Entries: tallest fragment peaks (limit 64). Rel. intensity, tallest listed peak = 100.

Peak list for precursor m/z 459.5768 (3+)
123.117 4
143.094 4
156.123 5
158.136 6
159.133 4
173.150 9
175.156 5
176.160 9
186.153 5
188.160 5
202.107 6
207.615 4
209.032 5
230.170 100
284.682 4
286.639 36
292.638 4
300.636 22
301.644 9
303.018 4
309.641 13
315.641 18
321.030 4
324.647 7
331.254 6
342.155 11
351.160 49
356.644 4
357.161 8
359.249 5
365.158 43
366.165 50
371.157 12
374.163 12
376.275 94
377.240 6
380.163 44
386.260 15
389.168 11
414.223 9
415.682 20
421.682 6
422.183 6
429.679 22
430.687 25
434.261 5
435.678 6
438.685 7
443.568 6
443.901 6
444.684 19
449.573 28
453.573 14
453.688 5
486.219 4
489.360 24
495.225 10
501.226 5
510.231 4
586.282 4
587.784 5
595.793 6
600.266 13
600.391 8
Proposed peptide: (tmt)-FSQEEIK(tmt) and a calcium ion in place of two protons (+37.947 Da), position not fixed by the fragments
P(correct): 0.90
What each peak is:
123.117 4 unknown
143.094 4 unknown
156.123 5 unknown
158.136 6 unknown
159.133 4 unknown
173.150 9 unknown
175.156 5 unknown
176.160 9 unknown
186.153 5 unknown
188.160 5 unknown
202.107 6 unknown
207.615 4 unknown
209.032 5 unknown
230.170 100 intact tag
284.682 4 unknown
286.639 36 unknown
292.638 4 unknown
300.636 22 unknown
301.644 9 unknown
303.018 4 unknown
309.641 13 unknown
315.641 18 unknown
321.030 4 unknown
324.647 7 unknown
331.254 6 unknown
342.155 11 unknown
351.160 49 unknown
356.644 4 unknown
357.161 8 unknown
359.249 5 y1-NH3
365.158 43 unknown
366.165 50 unknown
371.157 12 unknown
374.163 12 unknown
376.275 94 y1
377.240 6 b1
380.163 44 unknown
386.260 15 unknown
389.168 11 unknown
414.223 9 unknown
415.682 20 unknown
421.682 6 unknown
422.183 6 unknown
429.679 22 unknown
430.687 25 unknown
434.261 5 unknown
435.678 6 unknown
438.685 7 unknown
443.568 6 unknown
443.901 6 unknown
444.684 19 unknown
449.573 28 unknown
453.573 14 parent-H2O³⁺
453.688 5 unknown
486.219 4 unknown
489.360 24 y2
495.225 10 unknown
501.226 5 unknown
510.231 4 unknown
586.282 4 unknown
587.784 5 unknown
595.793 6 unknown
600.266 13 unknown
600.391 8 y3-H2O

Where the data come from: The sample analysed here came from Mus musculus. Experimental condition: strain: C57BL/6 background; material: tibialis anterior muscle; health: mixed: healthy and Duchenne muscular dystrophy models; multiplexed genotypes: wild type, mdx, mdx52 (3 mice each); fraction: IEF fraction 53. Enzyme: trypsin. MS2 spectra: HCD, acquired on Q Exactive.